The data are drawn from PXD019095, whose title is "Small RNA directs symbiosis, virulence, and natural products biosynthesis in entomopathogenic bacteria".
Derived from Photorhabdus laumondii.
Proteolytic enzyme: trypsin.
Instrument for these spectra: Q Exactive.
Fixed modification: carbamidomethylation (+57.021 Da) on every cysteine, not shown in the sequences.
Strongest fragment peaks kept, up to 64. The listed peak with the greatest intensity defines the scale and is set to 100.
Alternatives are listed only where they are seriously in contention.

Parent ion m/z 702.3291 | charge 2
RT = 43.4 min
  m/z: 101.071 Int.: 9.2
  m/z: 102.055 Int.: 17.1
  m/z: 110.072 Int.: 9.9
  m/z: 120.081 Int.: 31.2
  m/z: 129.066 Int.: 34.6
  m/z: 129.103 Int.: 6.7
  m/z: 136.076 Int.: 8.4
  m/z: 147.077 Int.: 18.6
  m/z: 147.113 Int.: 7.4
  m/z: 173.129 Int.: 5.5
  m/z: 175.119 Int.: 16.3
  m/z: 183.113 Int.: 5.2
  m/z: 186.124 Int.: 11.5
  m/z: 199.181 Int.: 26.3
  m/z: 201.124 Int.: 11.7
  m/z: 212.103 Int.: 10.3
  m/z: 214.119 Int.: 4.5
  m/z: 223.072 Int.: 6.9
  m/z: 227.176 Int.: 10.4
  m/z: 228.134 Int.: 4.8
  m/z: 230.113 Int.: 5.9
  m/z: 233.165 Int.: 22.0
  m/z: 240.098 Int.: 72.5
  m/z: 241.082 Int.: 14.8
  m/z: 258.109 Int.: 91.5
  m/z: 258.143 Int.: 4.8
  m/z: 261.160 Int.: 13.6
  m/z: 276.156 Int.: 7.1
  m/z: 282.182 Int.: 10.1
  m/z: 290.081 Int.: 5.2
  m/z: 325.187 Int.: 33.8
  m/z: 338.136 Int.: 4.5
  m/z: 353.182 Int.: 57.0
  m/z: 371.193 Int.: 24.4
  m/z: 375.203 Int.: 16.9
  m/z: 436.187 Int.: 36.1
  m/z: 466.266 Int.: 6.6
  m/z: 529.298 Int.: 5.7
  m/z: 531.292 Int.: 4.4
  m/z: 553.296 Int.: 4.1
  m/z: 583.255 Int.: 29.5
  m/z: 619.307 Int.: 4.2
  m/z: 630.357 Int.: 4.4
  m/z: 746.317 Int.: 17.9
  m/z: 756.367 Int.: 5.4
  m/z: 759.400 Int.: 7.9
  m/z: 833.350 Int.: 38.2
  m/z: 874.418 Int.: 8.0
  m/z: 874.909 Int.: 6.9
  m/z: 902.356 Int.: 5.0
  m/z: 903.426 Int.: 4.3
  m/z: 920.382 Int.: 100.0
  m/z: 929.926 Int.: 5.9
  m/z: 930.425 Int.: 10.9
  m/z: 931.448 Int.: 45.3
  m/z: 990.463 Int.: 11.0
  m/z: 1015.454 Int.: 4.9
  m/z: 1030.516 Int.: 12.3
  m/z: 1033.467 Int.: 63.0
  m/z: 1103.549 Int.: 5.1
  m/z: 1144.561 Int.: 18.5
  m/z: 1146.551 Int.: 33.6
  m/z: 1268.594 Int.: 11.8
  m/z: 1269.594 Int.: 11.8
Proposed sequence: EQILSSYFCEK, 99%
Mods: only the fixed ones
Mass error: -0.2 ppm
Explained intensity: 65%
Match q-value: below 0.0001
Order not fixed by the main ion series: E1-Q2
Matched peaks: 920.382 y7, 258.109 b2, 240.098 b2-H2O, 1033.467 y8, 353.182 b3-H2O, 833.350 y6, 436.187 y3, 1146.551 y9, 120.081 imm. F, 583.255 y4, 199.181 internal-IL-CO, 371.193 b3, 746.317 y5, 102.055 a1, 241.082 b2-NH3, 201.124 internal-LS, 227.176 internal-IL, 101.071 imm. Q, 136.076 imm. Y, 147.113 y1, 276.156 y2, 129.103 y1-H2O, 466.266 b4-H2O, 230.113 a2, 173.129 internal-LS-CO, 183.113 internal-LS-H2O, 290.081 internal-CE, 1015.454 y8-H2O, 258.143 y2-H2O, 338.136 internal-SSY, 553.296 b5-H2O